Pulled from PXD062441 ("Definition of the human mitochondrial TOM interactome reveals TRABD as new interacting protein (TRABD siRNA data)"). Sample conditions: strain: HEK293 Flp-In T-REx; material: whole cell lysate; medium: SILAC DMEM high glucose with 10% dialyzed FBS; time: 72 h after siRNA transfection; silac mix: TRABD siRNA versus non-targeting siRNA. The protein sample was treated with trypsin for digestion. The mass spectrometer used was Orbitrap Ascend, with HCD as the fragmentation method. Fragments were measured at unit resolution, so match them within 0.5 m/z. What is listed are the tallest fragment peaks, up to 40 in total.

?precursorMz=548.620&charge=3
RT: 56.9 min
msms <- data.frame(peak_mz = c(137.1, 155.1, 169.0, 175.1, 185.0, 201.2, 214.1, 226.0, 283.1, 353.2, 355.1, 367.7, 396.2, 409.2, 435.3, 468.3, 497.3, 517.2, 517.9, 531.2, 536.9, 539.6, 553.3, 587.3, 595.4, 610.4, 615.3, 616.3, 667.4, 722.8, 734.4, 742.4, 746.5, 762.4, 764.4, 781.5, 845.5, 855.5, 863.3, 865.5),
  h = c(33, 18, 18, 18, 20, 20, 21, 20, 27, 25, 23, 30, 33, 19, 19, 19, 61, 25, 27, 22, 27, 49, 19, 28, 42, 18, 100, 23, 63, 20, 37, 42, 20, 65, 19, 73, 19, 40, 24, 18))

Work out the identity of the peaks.
m/z 155.1: y1
m/z 226.0: y2
m/z 283.1: y3
m/z 396.2: y4
m/z 497.3: y5
m/z 610.4: y6
m/z 667.4: y7
m/z 781.5: y8
m/z 468.3: b4
m/z 615.3: b5
m/z 762.4: b6
m/z 863.3: b7
m/z 517.9: b9^2
m/z 137.1: y1-18
m/z 865.5: y9-17
m/z 587.3: a5
m/z 616.3: b5 isotope

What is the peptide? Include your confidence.
DR[Label:13C(6)15N(4)]EGFFTNGLTLGAK[Label:13C(6)15N(2)]
Estimated probability: 99%